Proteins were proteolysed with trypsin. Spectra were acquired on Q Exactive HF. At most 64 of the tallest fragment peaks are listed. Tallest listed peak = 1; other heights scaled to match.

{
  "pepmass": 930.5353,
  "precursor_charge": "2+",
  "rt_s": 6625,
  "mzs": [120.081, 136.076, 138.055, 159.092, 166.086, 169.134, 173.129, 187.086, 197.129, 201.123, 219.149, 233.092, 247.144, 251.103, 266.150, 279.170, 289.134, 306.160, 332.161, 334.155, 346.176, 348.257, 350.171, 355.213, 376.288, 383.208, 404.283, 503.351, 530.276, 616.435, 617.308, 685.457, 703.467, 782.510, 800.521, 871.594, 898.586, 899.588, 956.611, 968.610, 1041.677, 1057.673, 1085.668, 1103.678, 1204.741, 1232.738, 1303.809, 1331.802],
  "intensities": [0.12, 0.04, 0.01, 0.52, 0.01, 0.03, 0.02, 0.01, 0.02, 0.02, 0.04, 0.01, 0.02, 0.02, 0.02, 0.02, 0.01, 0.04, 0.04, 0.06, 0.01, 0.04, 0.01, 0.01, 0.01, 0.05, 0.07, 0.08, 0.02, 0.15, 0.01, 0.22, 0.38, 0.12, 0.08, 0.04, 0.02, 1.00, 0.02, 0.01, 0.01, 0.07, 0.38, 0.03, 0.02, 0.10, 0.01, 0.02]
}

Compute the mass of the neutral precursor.
(m/z − 1.00728) × 2 = 1859.056 Da.

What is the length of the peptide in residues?
Length: 13 residues.

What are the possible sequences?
{"(+304.21)-VVLSPVWFVYSLF": "secure, 99%"}

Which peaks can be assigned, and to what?
120.081 is immonium F; 136.076 is immonium Y; 159.092 is immonium W; 166.086 is y1; 169.134 is int(PV-CO); 173.129 is int(LS-CO); 197.129 is int(PV); 201.123 is int(LS); 219.149 is int(FV-CO); 233.092 is int(YS-H2O); 247.144 is int(FV); 251.103 is int(YS); 279.170 is y2; 306.160 is int(WF-CO); 332.161 is int(VYS-H2O); 334.155 is int(WF); 350.171 is int(VYS); 376.288 is a1; 383.208 is int(PVW); 404.283 is b1; 503.351 is b2; 530.276 is int(PVWF); 616.435 is b3; 685.457 is b4-H2O; 703.467 is b4; 782.510 is b5-H2O; 800.521 is b5; 871.594 is a6; 899.588 is b6; 1057.673 is a7; 1085.668 is b7; 1204.741 is a8; 1232.738 is b8; 1303.809 is a9; 1331.802 is b9

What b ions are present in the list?
b1, b2, b3, b4, b5, b6, b7, b8 and b9.

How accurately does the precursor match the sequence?
The computed m/z is 930.5352; the error is therefore +0.1 ppm.

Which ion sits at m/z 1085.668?
The m/z 1085.668 peak is b7, meaning the first 7 residues (VVLSPVW), charge 1+.